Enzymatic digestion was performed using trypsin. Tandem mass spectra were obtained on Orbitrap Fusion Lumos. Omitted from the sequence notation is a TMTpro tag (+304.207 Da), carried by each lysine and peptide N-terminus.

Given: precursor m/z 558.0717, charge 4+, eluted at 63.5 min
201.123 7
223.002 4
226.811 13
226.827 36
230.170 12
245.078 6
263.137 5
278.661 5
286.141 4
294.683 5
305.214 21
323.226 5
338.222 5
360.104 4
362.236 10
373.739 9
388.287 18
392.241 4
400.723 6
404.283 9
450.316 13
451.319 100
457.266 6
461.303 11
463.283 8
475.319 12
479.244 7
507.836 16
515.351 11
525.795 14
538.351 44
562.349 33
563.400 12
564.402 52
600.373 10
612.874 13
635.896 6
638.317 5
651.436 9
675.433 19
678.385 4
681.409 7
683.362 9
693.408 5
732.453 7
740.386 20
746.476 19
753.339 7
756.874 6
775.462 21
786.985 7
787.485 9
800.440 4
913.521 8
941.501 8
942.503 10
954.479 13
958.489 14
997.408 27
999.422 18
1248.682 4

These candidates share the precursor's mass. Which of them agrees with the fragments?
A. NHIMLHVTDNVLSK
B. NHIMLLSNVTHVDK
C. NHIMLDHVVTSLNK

Answer: A (NHIMLHVTDNVLSK). Looking at matched b and y ions, we get 11 for A, 6 for B and 6 for C.

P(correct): 0.99
Interpreted peaks: b(2) 2+ 278.661; cleaved tag 305.214; b(4) 2+ 400.723; y(1) 451.319; b(5) 2+ 457.266; b(6) 2+ 525.795; y(2) 538.351; y(3) 651.436; b(9) 2+ 683.362; b(10) 2+ 740.386; b(4) 800.440; b(5) 913.521